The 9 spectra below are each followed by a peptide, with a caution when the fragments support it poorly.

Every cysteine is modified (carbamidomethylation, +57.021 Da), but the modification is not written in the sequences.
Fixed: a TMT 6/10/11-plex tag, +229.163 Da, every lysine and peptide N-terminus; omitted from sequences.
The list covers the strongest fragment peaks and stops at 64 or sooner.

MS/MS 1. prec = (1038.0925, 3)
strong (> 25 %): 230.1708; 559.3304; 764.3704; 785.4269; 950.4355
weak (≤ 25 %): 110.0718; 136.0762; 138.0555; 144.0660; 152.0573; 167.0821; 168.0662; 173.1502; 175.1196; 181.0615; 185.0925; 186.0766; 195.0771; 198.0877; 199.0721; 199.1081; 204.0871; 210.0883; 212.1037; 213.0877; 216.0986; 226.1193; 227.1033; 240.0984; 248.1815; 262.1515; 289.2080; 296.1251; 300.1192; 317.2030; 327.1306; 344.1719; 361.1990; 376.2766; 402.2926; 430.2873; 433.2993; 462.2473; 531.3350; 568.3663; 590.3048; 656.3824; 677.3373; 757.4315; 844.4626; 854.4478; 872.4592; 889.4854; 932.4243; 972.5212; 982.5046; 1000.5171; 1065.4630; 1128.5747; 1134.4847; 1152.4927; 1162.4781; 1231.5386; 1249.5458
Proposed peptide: SLEPESQQSS(ph)AENS(ph)PSDGESSQTWR (prob. 0.40) / SLEPESQQS(ph)SAENS(ph)PSDGESSQTWR (prob. 0.35) / SLEPESQQSSAENS(ph)PS(ph)DGESSQTWR (prob. 0.10) / SLEPESQQS(ph)S(ph)AENSPSDGESSQTWR (prob. 0.05)
The peaks do not settle the modification site.
Source protein: Protein HID1 (Hid1, Q8R1F6)
Assignments (top candidate): b3 = 559.33, y8 = 950.44, cleaved tag = 230.17, b5 = 785.43, y6 = 764.37, b2 = 430.29, y1 = 175.12, a3 = 531.34, b1 = 317.20, b6 = 872.46, y11-H2O = 1231.54, int(EP) = 227.10, y3 = 462.25, b7 = 1000.52, int(SQ) = 216.10, y5 = 677.34, y2 = 361.20, y11 = 1249.55, a5 = 757.43, y9 = 1065.46, b4 = 656.38, b7-H2O = 982.50, a6 = 844.46, int(PS-H2O) = 167.08, y2-NH3 = 344.17, b6-H2O = 854.45, a7 = 972.52, y4 = 590.30, int(SQ-H2O) = 198.09, a2 = 402.29, int(EP-CO) = 199.11, b8 = 1128.57, a1 = 289.21, int(PS) = 185.09, y10 = 1152.49, y8-H2O = 932.42, y10-H2O = 1134.48, int(PSD) = 300.12

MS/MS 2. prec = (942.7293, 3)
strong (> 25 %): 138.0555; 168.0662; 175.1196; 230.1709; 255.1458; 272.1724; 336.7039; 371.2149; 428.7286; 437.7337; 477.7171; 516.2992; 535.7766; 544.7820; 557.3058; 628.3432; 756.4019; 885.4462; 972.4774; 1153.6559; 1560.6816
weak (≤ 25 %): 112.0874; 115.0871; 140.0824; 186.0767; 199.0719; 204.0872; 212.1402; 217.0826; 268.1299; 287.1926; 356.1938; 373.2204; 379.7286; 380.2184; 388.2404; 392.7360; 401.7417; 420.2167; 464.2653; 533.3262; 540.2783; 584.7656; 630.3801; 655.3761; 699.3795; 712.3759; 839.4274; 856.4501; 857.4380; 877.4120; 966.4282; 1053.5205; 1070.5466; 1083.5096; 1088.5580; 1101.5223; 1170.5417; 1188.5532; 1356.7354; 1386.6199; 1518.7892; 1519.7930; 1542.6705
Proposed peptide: GTQRS(ph)DVDSSSES(ph)ESEGAAPSTPR (prob. 0.45) / GTQRS(ph)DVDSSS(ph)ESESEGAAPSTPR (prob. 0.30) / GTQRS(ph)DVDSS(ph)SESESEGAAPSTPR (prob. 0.15) / GTQRS(ph)DVDS(ph)SSESESEGAAPSTPR (prob. 0.05)
The peaks do not settle the modification site.
Source protein: Treacle protein (Tcof1, O08784)
Assignments (top candidate): b6-H3PO4²⁺ = 428.73, y5 = 557.31, y8 = 756.40, b8-H3PO4²⁺ = 535.78, y2-NH3 = 255.15, y2 = 272.17, y10 = 972.48, y6 = 628.34, cleaved tag = 230.17, b4²⁺ = 336.70, y1 = 175.12, y9 = 885.45, b3 = 516.30, b5-H3PO4²⁺ = 371.21, b6²⁺ = 477.72, y16-H3PO4 = 1560.68, y5-NH3 = 540.28, b8²⁺ = 584.77, y12-H3PO4 = 1170.54, b8-H3PO4 = 1070.55, b2 = 388.24, y7 = 699.38, immonium R-NH3 = 112.09, b1 = 287.19, y11 = 1101.52, int(SE) = 217.08, b4-NH3 = 655.38, b6-H3PO4 = 856.45, y3 = 373.22, int(SE-H2O) = 199.07, y11-H2O = 1083.51, y14-H3PO4 = 1386.62, y3-NH3 = 356.19

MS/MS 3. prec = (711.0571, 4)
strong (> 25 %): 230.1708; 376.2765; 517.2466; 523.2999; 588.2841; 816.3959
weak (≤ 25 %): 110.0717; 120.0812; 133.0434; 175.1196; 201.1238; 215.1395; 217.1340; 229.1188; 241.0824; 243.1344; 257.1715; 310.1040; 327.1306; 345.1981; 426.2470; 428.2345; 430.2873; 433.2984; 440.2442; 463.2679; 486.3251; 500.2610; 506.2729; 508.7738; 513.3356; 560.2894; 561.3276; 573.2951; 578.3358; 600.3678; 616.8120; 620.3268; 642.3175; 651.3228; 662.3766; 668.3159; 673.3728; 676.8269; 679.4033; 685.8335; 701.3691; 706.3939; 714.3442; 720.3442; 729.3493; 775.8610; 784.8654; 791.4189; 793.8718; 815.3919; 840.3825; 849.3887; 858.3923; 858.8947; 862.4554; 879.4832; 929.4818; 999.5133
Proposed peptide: no confident match

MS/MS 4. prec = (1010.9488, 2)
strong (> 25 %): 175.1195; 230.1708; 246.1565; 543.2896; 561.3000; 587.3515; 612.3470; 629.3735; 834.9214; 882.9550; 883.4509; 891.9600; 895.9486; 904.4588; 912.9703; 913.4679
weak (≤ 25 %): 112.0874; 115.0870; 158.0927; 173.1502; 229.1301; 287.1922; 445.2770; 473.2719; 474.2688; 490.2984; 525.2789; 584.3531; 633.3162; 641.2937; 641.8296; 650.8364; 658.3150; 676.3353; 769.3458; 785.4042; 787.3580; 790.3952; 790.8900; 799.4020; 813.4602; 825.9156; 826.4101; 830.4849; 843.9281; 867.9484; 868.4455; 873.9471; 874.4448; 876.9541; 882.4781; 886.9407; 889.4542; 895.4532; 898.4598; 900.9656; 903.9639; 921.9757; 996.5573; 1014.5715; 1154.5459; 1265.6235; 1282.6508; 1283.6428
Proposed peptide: GWRPSS(ph)REDS(ph)VEAR (prob. 0.85) / GWRPS(ph)SREDS(ph)VEAR (prob. 0.15)
The peaks do not settle the modification site.
Error: +3.1 ppm
Source protein: Chromogranin-A (Chga, P26339)
Assignments (top candidate): y2 = 246.16, y5-H3PO4 = 543.29, y1 = 175.12, b3-NH3 = 612.35, b3 = 629.37, cleaved tag = 230.17, b1 = 287.19, b9-H3PO4²⁺ = 641.83, b2 = 473.27, immonium R-NH3 = 112.09, a2 = 445.28, y7-H3PO4 = 787.36, y4 = 474.27, y1-NH3 = 158.09, y2-NH3 = 229.13, b9-H3PO4 isotope = 1283.64, y6-H3PO4 = 658.32, b6-H3PO4 = 882.48, b5 = 813.46, b9-H3PO4 = 1282.65

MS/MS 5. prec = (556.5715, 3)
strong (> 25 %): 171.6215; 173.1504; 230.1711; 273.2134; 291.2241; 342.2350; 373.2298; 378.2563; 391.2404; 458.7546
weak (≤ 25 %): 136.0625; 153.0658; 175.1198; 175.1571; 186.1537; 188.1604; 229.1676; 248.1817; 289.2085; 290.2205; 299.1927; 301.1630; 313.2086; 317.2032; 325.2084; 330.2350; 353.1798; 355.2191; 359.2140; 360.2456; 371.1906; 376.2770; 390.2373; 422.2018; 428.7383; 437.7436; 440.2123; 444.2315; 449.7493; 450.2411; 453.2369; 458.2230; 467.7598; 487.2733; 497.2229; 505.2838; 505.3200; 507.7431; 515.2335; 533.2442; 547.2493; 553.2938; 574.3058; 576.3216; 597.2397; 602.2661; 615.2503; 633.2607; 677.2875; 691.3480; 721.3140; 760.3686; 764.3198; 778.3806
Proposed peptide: no confident match

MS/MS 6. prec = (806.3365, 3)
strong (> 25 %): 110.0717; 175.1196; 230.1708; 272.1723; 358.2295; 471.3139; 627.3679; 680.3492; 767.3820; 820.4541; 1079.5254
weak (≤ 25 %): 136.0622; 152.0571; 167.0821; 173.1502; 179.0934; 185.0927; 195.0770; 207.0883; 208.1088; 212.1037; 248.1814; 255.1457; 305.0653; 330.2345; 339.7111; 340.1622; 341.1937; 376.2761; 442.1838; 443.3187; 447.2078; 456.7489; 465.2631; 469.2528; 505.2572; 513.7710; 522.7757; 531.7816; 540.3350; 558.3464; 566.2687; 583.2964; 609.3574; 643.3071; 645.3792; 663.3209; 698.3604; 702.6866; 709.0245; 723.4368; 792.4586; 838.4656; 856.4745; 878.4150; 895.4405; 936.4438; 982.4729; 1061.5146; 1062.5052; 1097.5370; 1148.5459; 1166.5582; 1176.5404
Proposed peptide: QLSS(ph)PNHS(ph)PSQSPNQS(ph)PR (prob. 0.95)
Error: +2.6 ppm
Source protein: Formin-2 (Fmn2, Q9JL04)
Assignments: y2 = 272.17, b1 = 358.23, immonium H = 110.07, b2 = 471.31, y10-H3PO4 = 1079.53, b4-H3PO4 = 627.37, y6-H3PO4 = 680.35, cleaved tag = 230.17, y7-H3PO4 = 767.38, y1 = 175.12, a1 = 330.23, b3 = 558.35, y9-H3PO4 = 982.47, a2 = 443.32, y2-NH3 = 255.15, y8-H3PO4 = 895.44, int(PS-H2O) = 167.08, b6-H3PO4 = 838.47, int(PN) = 212.10, y3-H3PO4 = 341.19, y4-H3PO4 = 469.25, b3-H2O = 540.34, b6 = 936.44, y5-H3PO4 = 583.30, int(HS(ph)) = 305.07, int(PNQ) = 340.16, int(PS) = 185.09

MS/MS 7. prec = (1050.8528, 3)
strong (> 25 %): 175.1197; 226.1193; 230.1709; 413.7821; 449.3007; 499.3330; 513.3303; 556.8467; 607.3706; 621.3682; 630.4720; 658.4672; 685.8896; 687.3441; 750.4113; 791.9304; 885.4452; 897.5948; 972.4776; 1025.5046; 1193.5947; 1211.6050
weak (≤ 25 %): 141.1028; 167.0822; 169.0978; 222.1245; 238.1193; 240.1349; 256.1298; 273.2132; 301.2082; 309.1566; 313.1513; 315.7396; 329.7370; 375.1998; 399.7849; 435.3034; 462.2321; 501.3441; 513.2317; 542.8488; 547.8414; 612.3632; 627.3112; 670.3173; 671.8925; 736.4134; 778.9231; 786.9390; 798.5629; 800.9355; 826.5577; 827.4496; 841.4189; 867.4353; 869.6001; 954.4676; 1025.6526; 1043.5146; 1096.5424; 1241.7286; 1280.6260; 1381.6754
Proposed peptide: AKPAAQSEEETATSPAAS(ph)PTPQSAER (prob. 0.75) / AKPAAQSEEETATS(ph)PAASPTPQSAER (prob. 0.20)
The peaks do not settle the modification site.
Source protein: Eukaryotic translation initiation factor 3 subunit B (Eif3b, Q8JZQ9)
Assignments (top candidate): y8 = 885.45, b9²⁺ = 685.89, cleaved tag = 230.17, b2 = 658.47, y6 = 687.34, b10²⁺ = 750.41, b8²⁺ = 621.37, b6²⁺ = 513.33, y12-H3PO4 = 1193.59, b11-H2O²⁺ = 791.93, y1 = 175.12, b7²⁺ = 556.85, a2 = 630.47, b5²⁺ = 449.30, int(PQ) = 226.12, y10-H3PO4 = 1025.50, b5 = 897.59, b4²⁺ = 413.78, y6-NH3 = 670.32, y13-H3PO4 = 1280.63, b11²⁺ = 800.94, int(PA) = 169.10, b6 = 1025.65, b1 = 301.21, b4 = 826.56, y14-H3PO4 = 1381.68, b2²⁺ = 329.74, y4 = 462.23, y9-H3PO4 = 954.47, y11-H3PO4 = 1096.54, int(SPA-H2O) = 238.12, b8-H2O²⁺ = 612.36, a5 = 869.60, int(PAA) = 240.13, a1 = 273.21, y3 = 375.20, a4 = 798.56, int(PA-CO) = 141.10, b8 = 1241.73, int(PQSAE) = 513.23, int(PQS) = 313.15, y8-H2O = 867.44, b7-H2O²⁺ = 547.84, b12-H2O²⁺ = 827.45, int(SPA) = 256.13

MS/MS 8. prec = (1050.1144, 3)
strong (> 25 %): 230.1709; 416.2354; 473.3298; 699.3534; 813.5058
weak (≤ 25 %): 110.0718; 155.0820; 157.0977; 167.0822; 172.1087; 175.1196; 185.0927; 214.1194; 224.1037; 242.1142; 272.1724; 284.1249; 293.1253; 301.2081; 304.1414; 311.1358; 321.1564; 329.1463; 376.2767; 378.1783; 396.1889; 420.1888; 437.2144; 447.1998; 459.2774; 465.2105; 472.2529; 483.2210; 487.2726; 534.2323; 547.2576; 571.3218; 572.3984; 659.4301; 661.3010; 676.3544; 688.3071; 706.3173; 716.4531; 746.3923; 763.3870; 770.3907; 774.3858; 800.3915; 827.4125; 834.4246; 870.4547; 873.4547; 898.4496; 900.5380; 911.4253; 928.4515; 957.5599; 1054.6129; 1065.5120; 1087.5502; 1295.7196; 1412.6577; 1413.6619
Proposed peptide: unassigned

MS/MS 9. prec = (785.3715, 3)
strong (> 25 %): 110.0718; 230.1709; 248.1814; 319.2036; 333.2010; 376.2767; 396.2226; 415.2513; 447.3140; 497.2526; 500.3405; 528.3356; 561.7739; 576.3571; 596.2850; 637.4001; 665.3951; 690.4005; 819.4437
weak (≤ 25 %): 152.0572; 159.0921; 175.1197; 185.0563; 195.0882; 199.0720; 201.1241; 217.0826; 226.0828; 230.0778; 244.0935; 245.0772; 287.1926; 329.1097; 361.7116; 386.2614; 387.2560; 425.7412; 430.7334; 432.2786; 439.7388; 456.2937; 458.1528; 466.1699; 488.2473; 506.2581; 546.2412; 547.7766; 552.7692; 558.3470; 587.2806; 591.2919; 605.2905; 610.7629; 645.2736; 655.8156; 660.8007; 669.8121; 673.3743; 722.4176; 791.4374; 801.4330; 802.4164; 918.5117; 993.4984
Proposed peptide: GQLHGS(ph)SDESEVENEAK (prob. 0.85) / GQLHGSS(ph)DESEVENEAK (prob. 0.10)
The peaks do not settle the modification site.
Error: +3.7 ppm
Source protein: U3 small nucleolar RNA-associated protein 18 homolog (Utp18, Q5SSI6)
Assignments (top candidate): b3 = 528.34, cleaved tag = 230.17, b2 = 415.25, b8-H3PO4²⁺ = 497.25, y2 = 447.31, y1 = 376.28, immonium H = 110.07, b4 = 665.40, a3 = 500.34, y5 = 819.44, y4 = 690.40, b4²⁺ = 333.20, a4 = 637.40, b9-H3PO4²⁺ = 561.77, b6-H3PO4²⁺ = 396.22, y3 = 576.36, b5²⁺ = 361.71, b10-H3PO4²⁺ = 605.29, b8²⁺ = 546.24, b11-H3PO4²⁺ = 669.81, a2 = 387.26, y6 = 918.51, y5-H2O = 801.43, b8-H3PO4 = 993.50, b7-H3PO4²⁺ = 439.74, y3-H2O = 558.35, int(ES-H2O) = 199.07, b5 = 722.42, b10-H2O²⁺ = 645.27, b1 = 287.19, int(ES) = 217.08, int(HG) = 195.09, y5-NH3 = 802.42, b6-H3PO4 = 791.44, b9²⁺ = 610.76, int(EN-H2O) = 226.08, int(DE) = 245.08, y4-NH3 = 673.37, int(EN) = 244.09

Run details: The origin of the sample is Mus musculus. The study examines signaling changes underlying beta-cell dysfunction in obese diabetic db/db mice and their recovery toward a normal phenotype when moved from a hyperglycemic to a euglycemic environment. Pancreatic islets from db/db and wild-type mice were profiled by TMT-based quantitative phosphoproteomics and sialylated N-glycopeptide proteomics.